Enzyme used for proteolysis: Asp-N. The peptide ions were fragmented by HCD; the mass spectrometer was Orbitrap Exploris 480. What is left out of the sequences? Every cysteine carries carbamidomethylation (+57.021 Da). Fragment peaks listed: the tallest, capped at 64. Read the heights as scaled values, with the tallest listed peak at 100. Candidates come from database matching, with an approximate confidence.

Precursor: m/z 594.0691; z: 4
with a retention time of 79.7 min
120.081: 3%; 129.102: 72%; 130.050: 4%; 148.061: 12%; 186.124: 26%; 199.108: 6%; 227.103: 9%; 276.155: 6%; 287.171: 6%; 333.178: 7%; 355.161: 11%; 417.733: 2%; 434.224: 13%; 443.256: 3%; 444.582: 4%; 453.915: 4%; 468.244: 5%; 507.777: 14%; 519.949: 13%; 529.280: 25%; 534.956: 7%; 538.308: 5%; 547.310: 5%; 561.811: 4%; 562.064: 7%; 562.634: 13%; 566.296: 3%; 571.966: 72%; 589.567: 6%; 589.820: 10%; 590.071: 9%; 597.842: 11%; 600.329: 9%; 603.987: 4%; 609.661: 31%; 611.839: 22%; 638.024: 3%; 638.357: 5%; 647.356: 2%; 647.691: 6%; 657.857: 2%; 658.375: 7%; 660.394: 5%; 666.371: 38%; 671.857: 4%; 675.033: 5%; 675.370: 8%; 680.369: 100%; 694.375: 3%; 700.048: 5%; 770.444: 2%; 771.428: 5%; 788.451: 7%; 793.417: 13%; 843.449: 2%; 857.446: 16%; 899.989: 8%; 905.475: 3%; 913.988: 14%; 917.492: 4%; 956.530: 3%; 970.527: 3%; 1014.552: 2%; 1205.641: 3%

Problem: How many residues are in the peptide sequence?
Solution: 20 residues in total.

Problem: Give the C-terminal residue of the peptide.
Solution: Glutamate, written E.

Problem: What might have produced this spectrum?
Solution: VRTGTYRQLFHPEQLITGKE (confidence 99%)

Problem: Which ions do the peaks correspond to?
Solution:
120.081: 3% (b2-NH3^2); 129.102: 72% (?); 130.050: 4% (y1-H2O); 148.061: 12% (y1); 186.124: 26% (int(GK)); 199.108: 6% (int(PE-CO)); 227.103: 9% (int(PE)); 276.155: 6% (y2); 287.171: 6% (int(TGK)); 333.178: 7% (y3); 355.161: 11% (int(PEQ)); 417.733: 2% (b7^2); 434.224: 13% (y4); 443.256: 3% (?); 444.582: 4% (?); 453.915: 4% (b11^3); 468.244: 5% (int(PEQL)); 507.777: 14% (y9^2); 519.949: 13% (?); 529.280: 25% (b13^3); 534.956: 7% (?); 538.308: 5% (b9^2); 547.310: 5% (y5); 561.811: 4% (?); 562.064: 7% (?); 562.634: 13% (?); 566.296: 3% (?); 571.966: 72% (b14^3); 589.567: 6% (parent-H2O^4); 589.820: 10% (parent-NH3^4); 590.071: 9% (parent-NH3^4 iso1); 597.842: 11% (?); 600.329: 9% (?); 603.987: 4% (?); 609.661: 31% (b15^3); 611.839: 22% (b10^2); 638.024: 3% (?); 638.357: 5% (?); 647.356: 2% (b16^3); 647.691: 6% (?); 657.857: 2% (?); 658.375: 7% (?); 660.394: 5% (y6); 666.371: 38% (?); 671.857: 4% (b11-NH3^2); 675.033: 5% (?); 675.370: 8% (?); 680.369: 100% (b11^2); 694.375: 3% (?); 700.048: 5% (b18^3); 770.444: 2% (y7-H2O); 771.428: 5% (y7-NH3); 788.451: 7% (y7); 793.417: 13% (b13^2); 843.449: 2% (?); 857.446: 16% (b14^2); 899.989: 8% (?); 905.475: 3% (b15-NH3^2); 913.988: 14% (b15^2); 917.492: 4% (y8); 956.530: 3% (?); 970.527: 3% (b16^2); 1014.552: 2% (y9); 1205.641: 3% (b10-NH3)

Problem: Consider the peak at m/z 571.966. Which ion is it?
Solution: m/z 571.966 is assigned as b14^3, that is, the first 14 residues (VRTGTYRQLFHPEQ), charge 3+.

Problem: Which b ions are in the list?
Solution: b7, b9, b10, b11, b13, b14, b15, b16 and b18.

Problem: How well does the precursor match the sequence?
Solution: Calculated m/z: 594.0723; error: -5.4 ppm.

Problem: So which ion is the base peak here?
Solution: The annotation at m/z 680.369 is b11^2, which stands for the first 11 residues (VRTGTYRQLFH), charge 2+.